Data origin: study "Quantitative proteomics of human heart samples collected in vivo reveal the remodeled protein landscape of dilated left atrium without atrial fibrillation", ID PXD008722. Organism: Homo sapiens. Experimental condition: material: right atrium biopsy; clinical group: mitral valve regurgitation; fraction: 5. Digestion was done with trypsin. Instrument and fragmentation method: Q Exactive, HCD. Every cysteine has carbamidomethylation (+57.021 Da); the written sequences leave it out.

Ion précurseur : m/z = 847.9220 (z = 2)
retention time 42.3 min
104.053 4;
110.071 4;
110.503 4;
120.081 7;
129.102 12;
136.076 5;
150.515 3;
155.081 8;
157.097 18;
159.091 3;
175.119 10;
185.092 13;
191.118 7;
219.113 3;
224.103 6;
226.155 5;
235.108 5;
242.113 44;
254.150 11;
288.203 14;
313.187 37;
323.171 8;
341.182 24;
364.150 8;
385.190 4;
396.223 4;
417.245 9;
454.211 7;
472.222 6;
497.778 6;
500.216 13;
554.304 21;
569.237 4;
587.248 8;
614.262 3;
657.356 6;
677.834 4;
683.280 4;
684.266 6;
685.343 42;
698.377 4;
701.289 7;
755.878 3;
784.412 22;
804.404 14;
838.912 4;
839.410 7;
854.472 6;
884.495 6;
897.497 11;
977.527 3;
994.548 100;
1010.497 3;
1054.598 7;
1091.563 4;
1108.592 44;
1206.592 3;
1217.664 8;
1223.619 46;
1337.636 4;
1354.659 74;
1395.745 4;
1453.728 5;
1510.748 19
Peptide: SPGVMDNPLVMHQ(deam)LR, 0.99
Modifications: deamidation on Q13 | Elemental formula: C72H119N21O22S2 | Mass error: +0.9 ppm | Bonds covered: 14 of 14 | Observed mass: 1693.829 Da
Labelled peaks:
ion	m/z
y1	175.119
y2	288.203
y3	417.245
y4	554.304
y5	685.343
y6	784.412
y7	897.497
y8	994.548
y8²⁺	497.778
y9	1108.592
y10	1223.619
y11	1354.659
y11²⁺	677.834
y12	1453.728
y13	1510.748
y13²⁺	755.878
y14²⁺	804.404
b2	185.092
b3	242.113
b4	341.182
b5	472.222
b6	587.248
b7	701.289
b10	1010.497
y8-NH3	977.527
y9-NH3	1091.563
y10-NH3	1206.592
y11-NH3	1337.636
b3-H2O	224.103
b4-H2O	323.171
b5-H2O	454.211
b6-H2O	569.237
b7-H2O	683.280
b7-NH3	684.266
a2	157.097
a4	313.187
precursor-H2O²⁺	838.912
precursor-NH3²⁺	839.410
internal PG	155.081
internal PGV	254.150
internal PGVM	385.190
internal PGVMD	500.216
internal PGVMDN	614.262
immonium M	104.053
immonium H	110.071